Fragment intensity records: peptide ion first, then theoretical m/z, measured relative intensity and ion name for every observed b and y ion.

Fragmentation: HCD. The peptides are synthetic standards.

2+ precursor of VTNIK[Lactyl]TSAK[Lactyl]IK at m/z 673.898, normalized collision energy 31
147.11 64 y1
201.12 61 b2
260.20 14 y2
315.17 57 b3
428.25 28 b4
460.31 26 y3
516.82 14 y8^2
531.35 14 y4
573.84 3 y9^2
618.38 35 y5
624.36 4 y10^2
628.37 9 b5
719.43 82 y6
729.41 1 b6
887.48 3 b8
919.55 100 y7
1032.63 25 y8
1146.67 18 y9
1200.68 1 b10
1247.72 4 y10

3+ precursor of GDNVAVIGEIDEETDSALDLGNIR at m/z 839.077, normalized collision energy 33
173.06 4 b2
175.12 19 y1
287.10 32 b3
288.20 14 y2
386.17 24 b4
402.25 14 y3
457.20 36 b5
459.27 78 y4
556.27 38 b6
572.35 80 y5
652.33 11 y12^2
669.36 16 b7
687.38 100 y6
726.38 4 b8
800.46 81 y7
855.42 6 b9
871.50 30 y8
958.53 45 y9
1073.56 35 y10
1174.61 41 y11
1303.65 20 y12
1432.69 9 y13
1547.72 17 y14
1660.80 6 y15

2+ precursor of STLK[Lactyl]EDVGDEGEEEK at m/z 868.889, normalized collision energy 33
147.11 10 y1
189.09 16 b2
276.16 9 y2
302.17 12 b3
405.20 13 y3
502.29 15 b4
534.24 7 y4
591.26 30 y5
631.33 5 b5
718.31 8 y12^2
720.30 39 y6
746.36 4 b6
774.85 2 y13^2
825.37 5 y14^2
835.33 16 y7
845.43 3 b7
892.35 92 y8
991.42 47 y9
1106.45 70 y10
1235.49 100 y11
1435.61 37 y12
1548.69 6 y13

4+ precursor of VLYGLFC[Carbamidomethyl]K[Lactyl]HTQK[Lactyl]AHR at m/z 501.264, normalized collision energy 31
175.12 24 y1
195.12 1 y4^3
213.16 26 b2
292.17 41 y4^2
312.18 10 y2
356.20 1 y5^2
376.22 100 b3
383.21 10 y3
406.72 2 y6^2
433.24 1 b4
475.25 7 y7^2
542.94 7 y12^3
575.31 10 y8^2
583.33 9 y4
711.39 8 y5
812.44 12 y6
813.91 13 y12^2
949.50 6 y7

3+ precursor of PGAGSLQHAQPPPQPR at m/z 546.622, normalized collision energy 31
175.12 46 y1
226.12 27 b3
272.17 34 y2
283.14 3 b4
297.67 7 y5^2
346.20 20 y6^2
374.69 12 b8^2
410.21 21 b9^2
474.24 16 b10^2
497.28 7 y4
578.30 1 y10^2
594.34 36 y5
611.31 11 b7
691.39 100 y6
706.87 2 y13^2
742.39 6 y14^2
748.37 6 b8
770.90 47 y15^2
819.45 24 y7
890.48 5 y8
947.47 11 b10
1027.54 6 y9

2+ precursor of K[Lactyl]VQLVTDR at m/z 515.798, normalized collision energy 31
175.12 42 y1
245.63 1 y4^2
271.17 2 b4^2
290.15 9 y2
300.19 35 b2
391.19 19 y3
428.25 21 b3
490.26 25 y4
541.33 5 b4
603.35 30 y5
640.40 2 b5
731.40 100 y6
741.45 1 b6
830.47 29 y7

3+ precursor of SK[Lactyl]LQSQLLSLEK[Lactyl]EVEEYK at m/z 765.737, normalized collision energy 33
147.11 52 y1
201.12 49 b3^2
288.16 84 b2
310.18 76 y2
372.70 15 b6^2
401.24 50 b3
429.24 38 b7^2
439.22 29 y3
498.75 14 y7^2
529.30 59 b4
568.26 67 y4
616.33 24 b5
619.81 13 y9^2
667.33 65 y5
744.39 74 b6
796.37 70 y6
840.44 18 y13^2
857.47 64 b7
996.49 95 y7
1125.53 96 y8
1238.62 36 y9
1325.65 100 y10
1438.73 25 y11

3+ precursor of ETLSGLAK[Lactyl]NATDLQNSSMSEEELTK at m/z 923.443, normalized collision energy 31
147.11 41 y1
231.10 51 b2
248.16 39 y2
344.18 25 b3
361.24 43 y3
418.21 8 y7^2
431.21 12 b4
483.73 1 y8^2
490.29 34 y4
493.76 5 b9^2
527.24 11 y9^2
601.32 49 b6
619.33 32 y5
672.36 8 b7
748.37 35 y6
835.40 100 y7
856.39 7 y15^2
872.47 20 b8
891.91 6 y16^2
901.94 8 b17^2
948.93 4 y17^2
966.44 63 y8
967.46 32 b18^2
986.52 14 b9
1053.48 83 y9
1057.55 24 b10
1084.50 11 y19^2
1140.51 50 y10
1158.60 23 b11
1254.55 85 y11
1273.63 16 b12
1382.61 13 y12
1386.71 2 b13
1495.69 3 y13
1610.72 1 y14
1711.77 4 y15
1715.84 4 b16
1782.81 2 y16

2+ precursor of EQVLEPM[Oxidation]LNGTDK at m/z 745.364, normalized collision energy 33
147.11 7 y1
258.11 72 b2
262.14 3 y2
357.18 32 b3
363.19 3 y3
420.21 8 y4
446.22 12 y8^2
470.26 3 b4
534.25 13 y5
647.34 13 y6
794.37 4 y7
891.42 100 y8
956.48 17 b8
1020.47 27 y9
1133.55 24 y10
1232.62 16 y11

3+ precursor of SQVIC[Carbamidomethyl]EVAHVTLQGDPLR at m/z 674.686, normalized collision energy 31
175.12 9 y1
193.13 1 y3^2
216.10 100 b2
250.65 1 y4^2
288.20 2 y2
315.17 33 b3
385.26 60 y3
399.73 1 y7^2
428.25 2 b4
450.25 1 y8^2
500.28 1 y4
512.75 1 b9^2
557.30 12 y5
562.28 1 b10^2
568.31 7 y10^2
603.83 3 y11^2
653.37 3 y12^2
669.35 1 b12^2
685.36 10 y6
717.32 1 b6
717.89 4 y13^2
733.38 2 b13^2
797.90 23 y14^2
819.40 1 b15^2
854.45 27 y15^2
887.43 1 b8
899.49 22 y8
903.98 21 y16^2
924.47 1 b17^2
998.56 14 y9
1123.56 1 b10
1135.62 13 y10
1206.66 9 y11
1224.60 1 b11
1305.73 3 y12
1337.69 1 b12
1434.77 1 y13
1594.80 1 y14

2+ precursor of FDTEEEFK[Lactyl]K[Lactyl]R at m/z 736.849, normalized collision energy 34
175.12 100 y1
263.10 33 b2
364.15 16 b3
375.24 23 y2
555.28 10 y7^2
575.35 33 y3
722.42 50 y4
851.46 50 y5
980.50 59 y6
1109.55 31 y7
1210.59 31 y8
1325.62 15 y9

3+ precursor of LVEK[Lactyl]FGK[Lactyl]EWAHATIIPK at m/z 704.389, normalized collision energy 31
147.11 15 y1
213.16 29 b2
244.17 100 y2
342.20 7 b3
357.25 13 y3
390.24 2 y7^2
425.76 1 y8^2
470.33 1 y4
518.80 2 y9^2
538.29 1 b8^2
542.32 3 b4
571.38 3 y5
583.32 4 y10^2
642.42 5 y6
683.38 7 y11^2
689.39 1 b5
711.89 20 y12^2
735.37 1 b11^2
746.41 1 b6
770.89 1 b12^2
779.48 5 y7
785.42 21 y13^2
821.42 1 b13^2
850.51 6 y8
885.48 7 y14^2
934.50 1 b15^2
946.52 1 b7
950.00 11 y15^2
999.54 3 y16^2
1036.59 6 y9
1075.57 1 b8
1165.64 7 y10
1261.65 1 b9
1365.75 1 y11
1422.77 2 y12
1469.74 1 b11
1540.78 1 b12
1569.84 2 y13
1641.83 1 b13
1754.91 1 b14

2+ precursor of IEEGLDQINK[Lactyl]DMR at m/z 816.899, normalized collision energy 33
175.12 31 y1
243.13 69 b2
306.16 69 y2
372.18 10 b3
421.19 19 y3
429.20 17 b4
542.28 4 b5
621.30 17 y4
657.31 7 b6
735.35 87 y5
848.43 49 y6
976.49 64 y7
1091.52 100 y8
1204.60 13 y9
1261.62 56 y10
1390.66 44 y11
1519.71 9 y12